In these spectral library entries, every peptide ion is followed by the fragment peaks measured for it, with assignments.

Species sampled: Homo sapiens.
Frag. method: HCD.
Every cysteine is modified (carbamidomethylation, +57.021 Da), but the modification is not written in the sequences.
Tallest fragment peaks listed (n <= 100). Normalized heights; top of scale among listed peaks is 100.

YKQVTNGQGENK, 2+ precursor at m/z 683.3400
96.734 5
97.954 4
126.271 4
128.623 4
129.102 100 (y1-H2O)
136.076 7 (immonium Y)
138.055 26
143.236 4
147.113 4 (y1)
168.065 24
186.077 4
204.087 20
239.095 8
252.312 4
261.156 5 (y2)
274.091 7
292.166 46 (b2)
309.166 4
355.069 27
359.027 29
366.138 8
406.072 4
420.221 30 (b3)
429.090 58
431.241 7
447.215 8 (y4)
463.494 4
519.291 10 (b4)
551.673 6
569.799 4
601.656 6
601.807 6 (y11++)
608.825 7
632.302 6 (y6)
637.407 5
637.500 6
639.301 20
657.573 10
665.798 6
674.310 44
674.435 5
675.328 8
746.336 9 (y7)
847.390 38 (y8)
848.383 6
869.941 5
946.456 36 (y9)
947.471 7
1057.488 10 (y10-NH3)
1074.521 48 (y10)
Estimated confidence: 0.99